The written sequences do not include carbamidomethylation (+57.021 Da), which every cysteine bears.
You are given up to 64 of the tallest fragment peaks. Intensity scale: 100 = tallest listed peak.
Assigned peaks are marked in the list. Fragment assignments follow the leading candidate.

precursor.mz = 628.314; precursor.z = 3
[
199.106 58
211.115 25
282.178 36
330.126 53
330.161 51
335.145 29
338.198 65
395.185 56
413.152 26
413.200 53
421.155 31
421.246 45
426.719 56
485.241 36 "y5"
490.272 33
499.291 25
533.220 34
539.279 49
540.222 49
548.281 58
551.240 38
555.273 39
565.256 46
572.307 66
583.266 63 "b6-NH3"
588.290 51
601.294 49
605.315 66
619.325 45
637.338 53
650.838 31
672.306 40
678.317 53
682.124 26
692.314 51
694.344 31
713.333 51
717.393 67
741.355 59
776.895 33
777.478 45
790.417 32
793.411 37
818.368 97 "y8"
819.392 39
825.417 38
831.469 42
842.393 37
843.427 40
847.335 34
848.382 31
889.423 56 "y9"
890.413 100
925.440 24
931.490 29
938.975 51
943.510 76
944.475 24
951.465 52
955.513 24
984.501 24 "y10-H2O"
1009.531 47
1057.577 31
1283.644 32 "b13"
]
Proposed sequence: AQESALPSPIAFADGGHSK
Certainty: 0.60
Measured neutral mass: 1881.920 Da

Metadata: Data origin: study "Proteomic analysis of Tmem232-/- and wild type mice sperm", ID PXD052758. Organism of origin: Mus musculus. The sample was digested using trypsin. For these measurements the instrument was timsTOF Pro. Fragment m/z values are singly charged equivalents where a charge could be assigned, and as recorded otherwise.